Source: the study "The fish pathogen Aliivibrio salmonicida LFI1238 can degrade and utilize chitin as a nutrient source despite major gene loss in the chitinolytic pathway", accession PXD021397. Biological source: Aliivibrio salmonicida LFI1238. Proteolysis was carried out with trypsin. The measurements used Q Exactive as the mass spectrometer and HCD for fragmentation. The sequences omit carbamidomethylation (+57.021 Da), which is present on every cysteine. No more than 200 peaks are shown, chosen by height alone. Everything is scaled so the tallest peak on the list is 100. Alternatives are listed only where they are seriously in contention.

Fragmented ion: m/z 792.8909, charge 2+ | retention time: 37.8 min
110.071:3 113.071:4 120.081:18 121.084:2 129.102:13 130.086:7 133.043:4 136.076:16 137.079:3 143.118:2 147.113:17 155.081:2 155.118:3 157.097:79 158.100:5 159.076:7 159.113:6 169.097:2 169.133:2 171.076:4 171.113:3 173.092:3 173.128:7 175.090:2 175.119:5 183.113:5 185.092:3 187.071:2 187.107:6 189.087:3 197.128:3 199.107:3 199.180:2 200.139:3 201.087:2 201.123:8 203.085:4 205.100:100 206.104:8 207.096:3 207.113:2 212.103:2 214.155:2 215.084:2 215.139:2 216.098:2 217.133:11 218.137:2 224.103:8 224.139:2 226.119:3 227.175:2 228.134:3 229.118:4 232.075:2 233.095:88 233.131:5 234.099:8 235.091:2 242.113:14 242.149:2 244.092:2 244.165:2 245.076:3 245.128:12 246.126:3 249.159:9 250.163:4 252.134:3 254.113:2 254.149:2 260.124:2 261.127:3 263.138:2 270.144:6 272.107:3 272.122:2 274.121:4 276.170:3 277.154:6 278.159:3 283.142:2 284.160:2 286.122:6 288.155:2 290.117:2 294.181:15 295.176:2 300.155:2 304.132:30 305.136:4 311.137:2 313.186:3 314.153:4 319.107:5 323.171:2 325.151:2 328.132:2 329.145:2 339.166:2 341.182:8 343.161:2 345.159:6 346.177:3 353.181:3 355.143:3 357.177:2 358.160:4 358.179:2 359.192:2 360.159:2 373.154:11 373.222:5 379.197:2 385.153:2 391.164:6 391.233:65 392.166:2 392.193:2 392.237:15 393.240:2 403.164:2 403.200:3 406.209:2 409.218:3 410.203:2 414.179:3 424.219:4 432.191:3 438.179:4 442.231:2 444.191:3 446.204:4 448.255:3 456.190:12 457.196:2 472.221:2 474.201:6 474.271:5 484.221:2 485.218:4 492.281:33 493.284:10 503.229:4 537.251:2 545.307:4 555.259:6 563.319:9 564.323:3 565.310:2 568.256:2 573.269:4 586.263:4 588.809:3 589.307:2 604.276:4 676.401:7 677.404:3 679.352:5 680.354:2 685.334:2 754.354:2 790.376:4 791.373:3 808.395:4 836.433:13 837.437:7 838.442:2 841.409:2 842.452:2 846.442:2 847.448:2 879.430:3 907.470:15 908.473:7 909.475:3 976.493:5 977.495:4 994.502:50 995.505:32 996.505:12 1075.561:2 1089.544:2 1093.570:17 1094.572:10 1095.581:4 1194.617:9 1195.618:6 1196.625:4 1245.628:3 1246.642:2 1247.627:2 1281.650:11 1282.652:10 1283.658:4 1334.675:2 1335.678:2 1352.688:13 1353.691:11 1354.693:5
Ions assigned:
147.113  y1+ +K
294.181  y2+ +F
391.233  y3+ +P
492.281  y4+ +T
563.319  y5+ +A
676.401  y6+ +L
836.433  y7+ +C
907.470  y8+ +A
994.502  y9+ +S
1093.570  y10+ +V
1194.617  y11+ +T
1281.650  y12+ +S
1352.688  y13+ +A
233.095  b2+ +TM
304.132  b3+ +A
391.164  b4+ +S
129.102  y1-H2O+
130.086  y1-NH3+
276.170  y2-H2O+
277.154  y2-NH3+
373.222  y3-H2O+
474.271  y4-H2O+
545.307  y5-H2O+
410.203  y7-NH3++
976.493  y9-H2O+
1075.561  y10-H2O+
588.809  y11-H2O++
1334.675  y13-H2O+
215.084  b2-H2O+
286.122  b3-H2O+
373.154  b4-H2O+
474.201  b5-H2O+
573.269  b6-H2O+
205.100  a2+
155.081  AT-H2O internal
159.076  AS internal
159.113  VS-CO internal
169.097  VS-H2O internal
171.076  ST-H2O internal
171.113  TP-CO internal
173.092  AT internal
173.128  TV-CO internal
175.090  MA-CO internal
183.113  TV-H2O internal
187.107  VS internal
189.087  ST internal
199.107  TP internal
201.123  TV internal
203.085  MA internal
217.133  PF-CO internal
232.075  AC internal
242.113  AST-H2O internal
245.128  PF internal
246.126  CL-CO internal
252.134  ATP-H2O internal
260.124  AST internal
270.144  ATP internal
272.107  MAS-H2O internal
274.121  CL internal
288.155  STV internal
290.117  MAS internal
319.107  SAC internal
345.159  ACL internal
346.177  TPF internal
359.192  ASTV internal
432.191  SACL internal
446.204  CLAT internal
120.081  Imm-F
133.043  Imm-C(cam)
121.084  Imm-F 13C
206.104  a2+ 13C
218.137  PF-CO internal 13C
234.099  b2+ 13C
278.159  y2-NH3+ 13C
305.136  b3+ 13C
392.166  b4+ 13C
392.237  y3+ 13C
393.240  y3+ 13C2
493.284  y4+ 13C
564.323  y5+ 13C
589.307  y11-H2O++ 13C
677.404  y6+ 13C
837.437  y7+ 13C
838.442  y7+ 13C2
908.473  y8+ 13C
909.475  y8+ 13C2
977.495  y9-H2O+ 13C
995.505  y9+ 13C
996.505  y9+ 13C2
1094.572  y10+ 13C
1095.581  y10+ 13C2
1195.618  y11+ 13C
1196.625  y11+ 13C2
1282.652  y12+ 13C
1283.658  y12+ 13C2
1335.678  y13-H2O+ 13C
1353.691  y13+ 13C
1354.693  y13+ 13C2
Peptide candidates: {"TMASTVSACLATPFK": "99%"}
Modified residues: only the fixed ones; Share of listed intensity explained: 71%; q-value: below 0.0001; Source protein: 3-oxoacyl-[acyl-carrier-protein] synthase 1 (fabB, B6EIW2); Organism: Aliivibrio salmonicida; Stretches of unproven order: T1-M2